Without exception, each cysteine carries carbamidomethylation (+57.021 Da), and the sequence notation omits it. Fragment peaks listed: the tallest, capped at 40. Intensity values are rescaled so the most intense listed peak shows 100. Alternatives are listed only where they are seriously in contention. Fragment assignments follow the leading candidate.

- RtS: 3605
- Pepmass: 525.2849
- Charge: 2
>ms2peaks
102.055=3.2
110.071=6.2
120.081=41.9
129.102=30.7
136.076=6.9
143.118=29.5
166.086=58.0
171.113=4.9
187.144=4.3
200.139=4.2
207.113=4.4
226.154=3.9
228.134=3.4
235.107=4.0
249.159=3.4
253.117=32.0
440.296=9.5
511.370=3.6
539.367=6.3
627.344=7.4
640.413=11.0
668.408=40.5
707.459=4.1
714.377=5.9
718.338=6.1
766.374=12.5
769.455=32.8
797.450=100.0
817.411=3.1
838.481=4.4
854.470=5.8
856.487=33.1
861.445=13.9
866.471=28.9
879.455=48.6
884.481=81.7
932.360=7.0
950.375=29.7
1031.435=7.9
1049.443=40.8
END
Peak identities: immonium E 102.055, immonium F 120.081, a2 143.118, y1 166.086, b2 171.113, y2-H2O 235.107, y2 253.117, b4 440.296, a5 511.370, b5 539.367, a6 640.413, b6 668.408, y6 766.374, a7 769.455, b7 797.450, a8 856.487, y7-H2O 861.445, b8-H2O 866.471, y7 879.455, b8 884.481
Candidate sequences:
  GIIRVEESF: 99%
Calculated mass: 1048.5553 Da
Cleavages seen: 7 of 8
Neutral mass: 1048.555 Da

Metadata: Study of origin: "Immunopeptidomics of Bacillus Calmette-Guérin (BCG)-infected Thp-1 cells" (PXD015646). PMA-differentiated THP-1 cells infected with BCG-GFP; lysis, immunoprecipitation with W6/32 (HLA class I), acid elution, RP-HPLC cleanup into two pooled fractions (odd/even); nanoLC-MS/MS on Orbitrap Fusion Lumos, HCD, searched with no enzyme specificity. Sample details: organism: Homo sapiens infected with Mycobacterium bovis BCG; strain: THP-1; material: macrophage-like cells (PMA-differentiated); treatment: infection with BCG-GFP; extract: HLA class I-bound peptides (W6/32 immunoprecipitation); fraction: pooled even HPLC fractions. No protease was used to prepare these peptides. Instrument: Orbitrap Fusion Lumos.